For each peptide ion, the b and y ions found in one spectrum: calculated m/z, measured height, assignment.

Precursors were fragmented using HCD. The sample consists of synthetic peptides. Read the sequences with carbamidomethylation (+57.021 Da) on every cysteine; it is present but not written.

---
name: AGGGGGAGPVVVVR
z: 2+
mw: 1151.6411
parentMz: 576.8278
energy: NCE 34
masses: [129.066, 175.119, 186.087, 243.109, 300.130, 357.152, 428.189, 780.400]
heights: [39, 88, 14, 26, 100, 3, 10, 3]
ann: ["b2", "y1", "b3", "b4", "b5", "b6", "b7", "b11"]

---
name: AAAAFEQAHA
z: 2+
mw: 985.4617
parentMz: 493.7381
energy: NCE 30
masses: [143.081, 214.119, 227.114, 285.156, 298.151, 351.664, 387.182, 422.701, 426.210, 555.252, 702.321, 773.358, 844.395]
heights: [100, 94, 48, 26, 24, 27, 10, 7, 18, 45, 90, 79, 62]
ann: ["b2", "b3", "y2", "b4", "y3", "y6++", "y7++", "y8++", "y4", "y5", "y6", "y7", "y8"]

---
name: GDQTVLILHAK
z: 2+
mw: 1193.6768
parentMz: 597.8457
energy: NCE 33
masses: [147.113, 173.056, 218.150, 301.114, 347.734, 355.209, 402.162, 468.293, 501.230, 511.821, 581.377, 614.314, 694.461, 727.398, 793.529, 894.577, 977.541, 1022.636, 1048.579]
heights: [9, 24, 17, 19, 1, 55, 22, 49, 7, 1, 44, 4, 100, 2, 53, 49, 2, 3, 1]
ann: ["y1", "b2", "y2", "b3", "y6++", "y3", "b4", "y4", "b5", "y9++", "y5", "b6", "y6", "b7", "y7", "y8", "b9", "y9", "b10"]

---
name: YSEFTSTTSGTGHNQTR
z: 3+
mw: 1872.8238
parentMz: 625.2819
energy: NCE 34
masses: [175.119, 251.103, 276.167, 328.167, 356.678, 380.145, 404.225, 407.202, 435.712, 479.228, 518.268, 529.752, 580.276, 623.792, 655.327, 674.316, 712.349, 747.850, 812.372, 813.396, 855.888, 870.418, 957.450, 1058.497, 1159.545, 1246.577, 1347.625]
heights: [20, 36, 13, 8, 6, 14, 12, 8, 14, 24, 36, 30, 33, 48, 28, 56, 52, 32, 12, 30, 10, 78, 100, 75, 30, 41, 12]
ann: ["y1", "b2", "y2", "y5++", "y6++", "b3", "y3", "y7++", "y8++", "y9++", "y4", "y10++", "y11++", "y12++", "y5", "y13++", "y6", "y14++", "y15++", "y7", "y16++", "y8", "y9", "y10", "y11", "y12", "y13"]

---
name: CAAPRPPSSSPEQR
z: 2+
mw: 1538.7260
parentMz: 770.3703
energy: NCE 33
masses: [175.119, 232.075, 303.112, 303.178, 492.741, 556.266, 984.474, 1011.468, 1237.563]
heights: [73, 30, 51, 100, 35, 33, 97, 36, 81]
ann: ["y1", "b2", "b3", "y2", "y9++", "b5", "y9", "b10", "b12"]

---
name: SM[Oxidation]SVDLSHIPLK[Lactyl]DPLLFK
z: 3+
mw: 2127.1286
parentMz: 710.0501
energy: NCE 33
masses: [147.113, 235.075, 294.181, 322.107, 407.265, 571.845, 617.402, 732.429, 947.538, 1142.682]
heights: [41, 34, 25, 14, 12, 16, 69, 9, 12, 100]
ann: ["y1", "b2", "y2", "b3", "y3", "y9++", "y5", "y6", "y16++", "y9"]

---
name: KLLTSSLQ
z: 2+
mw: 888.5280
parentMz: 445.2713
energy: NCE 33
masses: [147.076, 242.186, 260.160, 355.270, 456.318, 543.350, 630.382, 743.466]
heights: [100, 4, 12, 11, 4, 3, 22, 12]
ann: ["y1", "b2", "y2", "b3", "b4", "b5", "b6", "b7"]

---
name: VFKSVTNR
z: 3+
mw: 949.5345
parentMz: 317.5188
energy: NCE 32
masses: [175.119, 289.162, 352.706, 390.210, 489.278, 576.310, 704.405]
heights: [28, 14, 3, 19, 16, 100, 9]
ann: ["y1", "y2", "y6++", "y3", "y4", "y5", "y6"]